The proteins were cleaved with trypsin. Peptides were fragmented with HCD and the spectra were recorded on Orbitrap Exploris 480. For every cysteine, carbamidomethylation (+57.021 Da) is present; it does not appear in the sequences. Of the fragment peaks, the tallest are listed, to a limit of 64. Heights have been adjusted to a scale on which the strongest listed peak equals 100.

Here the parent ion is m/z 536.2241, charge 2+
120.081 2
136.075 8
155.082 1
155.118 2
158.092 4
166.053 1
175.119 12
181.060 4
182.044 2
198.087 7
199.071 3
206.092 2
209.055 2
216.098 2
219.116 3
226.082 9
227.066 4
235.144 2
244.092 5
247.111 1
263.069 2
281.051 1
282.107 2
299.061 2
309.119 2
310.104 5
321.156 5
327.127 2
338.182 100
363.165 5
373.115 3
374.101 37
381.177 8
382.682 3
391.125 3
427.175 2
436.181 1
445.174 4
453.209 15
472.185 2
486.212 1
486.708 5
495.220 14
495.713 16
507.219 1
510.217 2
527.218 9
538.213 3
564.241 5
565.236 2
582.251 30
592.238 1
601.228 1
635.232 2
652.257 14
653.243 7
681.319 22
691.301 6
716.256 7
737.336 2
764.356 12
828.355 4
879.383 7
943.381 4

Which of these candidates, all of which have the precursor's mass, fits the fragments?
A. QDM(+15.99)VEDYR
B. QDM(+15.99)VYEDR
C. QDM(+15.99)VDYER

A, peptide QDM(+15.99)VEDYR. Count of matched b and y ions: 9 for A, 7 for B and 7 for C.

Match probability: 0.99
Labelled peaks: 338.182 is y2, 374.101 is b3-NH3, 582.251 is y4, 681.319 is y5, 453.209 is y3, 175.119 is y1, 764.356 is y6-CH4SO, 226.082 is b2-H2O, 527.218 is precursor-H2O^2, 136.075 is imm. Y, 879.383 is y7-CH4SO, 716.256 is b6-H2O, 321.156 is y2-NH3, 244.092 is b2, 564.241 is y4-H2O, 828.355 is y6, 943.381 is y7, 227.066 is b2-NH3, 158.092 is y1-NH3, 391.125 is b3, 373.115 is b3-H2O, 219.116 is internal M(+15.99)V-CO, 216.098 is a2, 263.069 is internal DM(+15.99), 327.127 is b3-CH4SO, 472.185 is b4-H2O, 601.228 is b5-H2O, 436.181 is y3-NH3, 247.111 is internal M(+15.99)V